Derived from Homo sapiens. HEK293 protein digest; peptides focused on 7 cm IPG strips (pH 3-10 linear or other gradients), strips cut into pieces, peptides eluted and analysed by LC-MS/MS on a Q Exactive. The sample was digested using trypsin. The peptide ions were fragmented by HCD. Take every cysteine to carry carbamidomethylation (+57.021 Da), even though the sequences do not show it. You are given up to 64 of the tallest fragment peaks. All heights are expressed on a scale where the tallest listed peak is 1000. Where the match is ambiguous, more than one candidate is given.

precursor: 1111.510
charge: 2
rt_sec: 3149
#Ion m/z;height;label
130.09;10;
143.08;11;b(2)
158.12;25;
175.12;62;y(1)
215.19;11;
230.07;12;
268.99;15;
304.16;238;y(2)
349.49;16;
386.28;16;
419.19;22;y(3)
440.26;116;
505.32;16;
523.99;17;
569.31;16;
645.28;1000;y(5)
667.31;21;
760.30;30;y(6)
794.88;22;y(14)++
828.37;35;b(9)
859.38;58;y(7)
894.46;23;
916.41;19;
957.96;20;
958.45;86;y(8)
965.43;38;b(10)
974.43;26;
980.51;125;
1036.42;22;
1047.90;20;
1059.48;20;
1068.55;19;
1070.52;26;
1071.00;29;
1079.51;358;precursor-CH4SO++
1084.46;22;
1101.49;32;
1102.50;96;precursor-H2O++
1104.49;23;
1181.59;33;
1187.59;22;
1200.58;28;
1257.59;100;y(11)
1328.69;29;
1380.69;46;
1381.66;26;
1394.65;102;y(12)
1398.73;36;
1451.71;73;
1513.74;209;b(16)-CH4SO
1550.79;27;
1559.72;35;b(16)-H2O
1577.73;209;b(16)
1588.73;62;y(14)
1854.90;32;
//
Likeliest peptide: AATM[Oxidation]TAAGHHAEVVVDPEDER (secure, 99%)
Modified residues: oxidation on M4
Bonds covered: 11 of 20
Protein match: Bystin (BYSL, Q13895)
Residues: 111-131
Protein's organism: Homo sapiens